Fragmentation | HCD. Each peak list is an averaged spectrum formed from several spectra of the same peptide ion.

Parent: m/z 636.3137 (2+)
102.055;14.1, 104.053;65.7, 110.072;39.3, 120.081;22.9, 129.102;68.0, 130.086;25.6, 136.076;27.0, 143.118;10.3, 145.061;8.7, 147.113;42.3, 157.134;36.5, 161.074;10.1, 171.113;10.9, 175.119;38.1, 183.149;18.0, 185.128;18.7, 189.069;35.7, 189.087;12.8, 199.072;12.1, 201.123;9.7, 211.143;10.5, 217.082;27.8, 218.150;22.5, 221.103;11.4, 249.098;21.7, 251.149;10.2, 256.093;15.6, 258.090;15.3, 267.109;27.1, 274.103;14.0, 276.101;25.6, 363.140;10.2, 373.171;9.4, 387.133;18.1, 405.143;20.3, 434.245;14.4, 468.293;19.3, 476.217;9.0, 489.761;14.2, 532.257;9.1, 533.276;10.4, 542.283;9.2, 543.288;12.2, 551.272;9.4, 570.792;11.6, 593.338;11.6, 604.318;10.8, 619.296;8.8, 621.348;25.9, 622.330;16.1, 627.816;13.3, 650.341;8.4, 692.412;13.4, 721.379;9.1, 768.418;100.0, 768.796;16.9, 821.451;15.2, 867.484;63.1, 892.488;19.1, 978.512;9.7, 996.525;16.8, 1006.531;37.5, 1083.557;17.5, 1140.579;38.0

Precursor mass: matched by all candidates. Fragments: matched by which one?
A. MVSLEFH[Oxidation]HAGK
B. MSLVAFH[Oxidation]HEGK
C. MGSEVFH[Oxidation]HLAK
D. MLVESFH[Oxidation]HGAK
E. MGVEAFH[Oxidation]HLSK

Candidate C, MGSEVFH[Oxidation]HLAK. Matched b and y fragment ions: 3 for A, 3 for B, 15 for C, 4 for D and 6 for E.

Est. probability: 95%
Annotated peaks: imm E (102.055); imm M (104.053); imm H (110.072); imm F (120.081); y1-H2O (129.102); y1-NH3 (130.086); int. GS (145.061); y1 (147.113); int. LA-CO (157.134); a2 (161.074); int. LA (185.128); b2 (189.069); int. SE-CO (189.087); int. SE-H2O (199.072); y2-NH3 (201.123); int. SE (217.082); y2 (218.150); int. HL (251.149); int. GSE-H2O (256.093); b3-H2O (258.090); int. GSE (274.103); b3 (276.101); int. GSEV (373.171); b4-H2O (387.133); b4 (405.143); y7(2+) (434.245); y4 (468.293); y8-H2O(2+) (489.761); y9-H2O(2+) (533.276); y9(2+) (542.283); int. FH[Oxidation]HL (551.272); y10(2+) (570.792); y5-NH3 (604.318); y5 (621.348); y6 (768.418); y7 (867.484); y8-H2O (978.512); y8 (996.525); y9 (1083.557); y10 (1140.579)